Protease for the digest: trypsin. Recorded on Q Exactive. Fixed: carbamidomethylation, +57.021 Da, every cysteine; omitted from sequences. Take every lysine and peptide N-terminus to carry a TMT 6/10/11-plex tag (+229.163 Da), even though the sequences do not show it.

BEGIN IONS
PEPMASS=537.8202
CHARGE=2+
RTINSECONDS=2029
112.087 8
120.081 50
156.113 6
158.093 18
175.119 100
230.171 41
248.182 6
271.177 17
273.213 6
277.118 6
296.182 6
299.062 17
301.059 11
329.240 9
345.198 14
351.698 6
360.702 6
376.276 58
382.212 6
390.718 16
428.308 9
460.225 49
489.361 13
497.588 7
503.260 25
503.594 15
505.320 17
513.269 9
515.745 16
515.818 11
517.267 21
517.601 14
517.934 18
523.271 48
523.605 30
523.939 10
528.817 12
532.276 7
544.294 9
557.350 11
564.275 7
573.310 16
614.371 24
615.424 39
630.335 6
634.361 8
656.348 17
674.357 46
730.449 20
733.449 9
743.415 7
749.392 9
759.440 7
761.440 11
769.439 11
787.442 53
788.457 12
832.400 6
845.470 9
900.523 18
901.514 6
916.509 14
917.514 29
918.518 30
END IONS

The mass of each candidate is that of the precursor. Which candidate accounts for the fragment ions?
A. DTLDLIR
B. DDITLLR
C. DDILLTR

Selected: B, DDITLLR.

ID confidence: 99%
Interpreted peaks:
- 112.087: immonium R-NH3
- 158.093: y1-NH3
- 175.119: y1
- 230.171: tag ion
- 271.177: y2-NH3
- 345.198: b1
- 460.225: b2
- 528.817: p-H2O^2+
- 573.310: b3
- 615.424: y5
- 656.348: b4-H2O
- 674.357: b4
- 730.449: y6
- 769.439: b5-H2O
- 787.442: b5
- 900.523: b6